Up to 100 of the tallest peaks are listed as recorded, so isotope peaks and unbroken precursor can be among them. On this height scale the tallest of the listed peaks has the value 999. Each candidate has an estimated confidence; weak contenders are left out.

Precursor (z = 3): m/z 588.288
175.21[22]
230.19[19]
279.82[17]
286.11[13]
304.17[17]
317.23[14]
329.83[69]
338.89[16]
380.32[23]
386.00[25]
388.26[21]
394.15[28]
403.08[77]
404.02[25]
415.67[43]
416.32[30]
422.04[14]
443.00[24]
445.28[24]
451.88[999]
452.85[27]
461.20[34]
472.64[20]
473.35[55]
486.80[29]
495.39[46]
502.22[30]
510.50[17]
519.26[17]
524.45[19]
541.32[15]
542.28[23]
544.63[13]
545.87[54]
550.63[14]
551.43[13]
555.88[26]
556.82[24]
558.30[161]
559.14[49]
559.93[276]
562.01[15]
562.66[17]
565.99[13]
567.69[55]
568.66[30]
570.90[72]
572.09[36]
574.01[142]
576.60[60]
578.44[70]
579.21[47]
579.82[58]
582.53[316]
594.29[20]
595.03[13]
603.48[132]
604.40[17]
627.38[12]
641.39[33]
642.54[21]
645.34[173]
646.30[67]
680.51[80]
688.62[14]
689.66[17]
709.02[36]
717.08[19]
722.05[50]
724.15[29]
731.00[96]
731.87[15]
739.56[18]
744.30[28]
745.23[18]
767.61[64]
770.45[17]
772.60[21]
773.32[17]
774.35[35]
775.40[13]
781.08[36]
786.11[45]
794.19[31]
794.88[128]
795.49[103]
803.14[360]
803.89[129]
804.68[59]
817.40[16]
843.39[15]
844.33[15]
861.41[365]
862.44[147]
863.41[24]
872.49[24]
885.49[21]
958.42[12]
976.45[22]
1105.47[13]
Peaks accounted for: 175.21 y1 +R | 461.20 y4 +GTQ | 558.30 y5 +P | 645.34 y6 +S | 774.35 y7 +E | 861.41 y8 +S | 976.45 y9 +D | 388.26 b2 +(tmt)-SA | 445.28 b3 +G | 502.22 b4 +G | 451.88 b7 2+ +RED | 495.39 b8 2+ +S | 559.93 b9 2+ +E | 603.48 b10 2+ +S | 731.00 b13 2+ +PGT | 794.88 b14 2+ +Q | 641.39 b5-NH3 | 582.53 precursor-H2O 3+ | 559.14 y5 iso1 | 646.30 y6 iso1 | 775.40 y7 iso1 | 862.44 y8 iso1
Best candidate: (tmt)-SAGGREDSESPGTQR - 0.99
Molecular formula: C66[13C]4H116N23[15N]O29
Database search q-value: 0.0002
Protein: Jupiter microtubule associated homolog 1 (Jpt1, Q6AXU6)
Residues whose order the peaks leave open: S1-A2, R5-E6, G12-T13

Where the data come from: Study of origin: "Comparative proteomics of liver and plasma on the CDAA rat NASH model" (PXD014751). Sample from Rattus norvegicus. Enzyme used for proteolysis: trypsin. The spectra come from Orbitrap Fusion Lumos, and fragmentation was by CID. Low-resolution MS/MS; allow 0.5 m/z on fragment masses.